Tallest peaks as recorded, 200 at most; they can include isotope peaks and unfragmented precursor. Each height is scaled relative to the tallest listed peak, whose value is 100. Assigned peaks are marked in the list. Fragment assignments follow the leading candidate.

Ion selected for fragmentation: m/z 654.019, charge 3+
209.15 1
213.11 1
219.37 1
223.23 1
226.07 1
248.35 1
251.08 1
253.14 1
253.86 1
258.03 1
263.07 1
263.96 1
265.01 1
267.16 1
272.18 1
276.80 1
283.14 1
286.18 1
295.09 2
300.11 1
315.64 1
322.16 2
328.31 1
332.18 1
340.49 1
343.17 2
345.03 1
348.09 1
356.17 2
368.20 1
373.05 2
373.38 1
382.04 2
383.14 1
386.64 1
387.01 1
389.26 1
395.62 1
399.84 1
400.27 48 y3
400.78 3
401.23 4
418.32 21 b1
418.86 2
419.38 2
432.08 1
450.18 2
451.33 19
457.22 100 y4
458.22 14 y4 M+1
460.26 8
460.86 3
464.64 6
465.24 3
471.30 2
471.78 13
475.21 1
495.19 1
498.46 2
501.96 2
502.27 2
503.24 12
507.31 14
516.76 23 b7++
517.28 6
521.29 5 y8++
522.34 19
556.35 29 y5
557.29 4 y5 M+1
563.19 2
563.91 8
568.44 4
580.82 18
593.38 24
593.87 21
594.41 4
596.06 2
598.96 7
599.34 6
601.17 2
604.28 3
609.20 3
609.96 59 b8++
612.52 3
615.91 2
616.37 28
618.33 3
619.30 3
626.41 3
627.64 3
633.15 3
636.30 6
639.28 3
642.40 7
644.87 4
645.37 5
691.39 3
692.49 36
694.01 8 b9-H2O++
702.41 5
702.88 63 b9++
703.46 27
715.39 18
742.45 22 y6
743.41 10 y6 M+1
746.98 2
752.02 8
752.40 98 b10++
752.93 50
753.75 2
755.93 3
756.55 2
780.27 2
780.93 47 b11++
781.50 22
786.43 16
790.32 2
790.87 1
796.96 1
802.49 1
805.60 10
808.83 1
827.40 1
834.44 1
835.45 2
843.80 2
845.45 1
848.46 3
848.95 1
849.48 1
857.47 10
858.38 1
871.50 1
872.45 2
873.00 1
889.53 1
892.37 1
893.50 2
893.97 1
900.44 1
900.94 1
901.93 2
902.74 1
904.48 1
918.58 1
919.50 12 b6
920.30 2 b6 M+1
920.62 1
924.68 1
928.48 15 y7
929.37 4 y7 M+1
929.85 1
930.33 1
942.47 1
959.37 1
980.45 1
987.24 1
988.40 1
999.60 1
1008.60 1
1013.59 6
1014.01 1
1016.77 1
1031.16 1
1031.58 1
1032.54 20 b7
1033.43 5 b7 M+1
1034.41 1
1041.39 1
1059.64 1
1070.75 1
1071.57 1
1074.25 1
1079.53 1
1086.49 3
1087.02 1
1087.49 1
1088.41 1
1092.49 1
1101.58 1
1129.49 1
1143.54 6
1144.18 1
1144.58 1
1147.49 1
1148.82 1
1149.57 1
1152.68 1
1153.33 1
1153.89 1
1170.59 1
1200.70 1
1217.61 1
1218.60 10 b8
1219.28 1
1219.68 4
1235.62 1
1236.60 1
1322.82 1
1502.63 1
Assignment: (tmtpro)-IPGSMEIWWVGPQR [99%]
Modified residues: a TMTpro tag on the N-terminus
Chemical formula: C85[13C]7H139N21[15N]2O22S
Intensity explained: 49%
Backbone bonds with an ion: 7 of 13
From protein: Uncharacterized protein (KY5_0722c, A0A291Q1W8)
Protein positions: 277-290

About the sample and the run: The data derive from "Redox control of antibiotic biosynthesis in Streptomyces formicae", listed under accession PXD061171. The sample was obtained from Streptomyces formicae. Recorded for this sample: material: whole-cell biomass; medium: SFM agar; time: 5 days growth. Cleavage enzyme: trypsin. Data were collected with CID fragmentation on Orbitrap Eclipse. Low-resolution MS/MS; allow 0.5 m/z on fragment masses.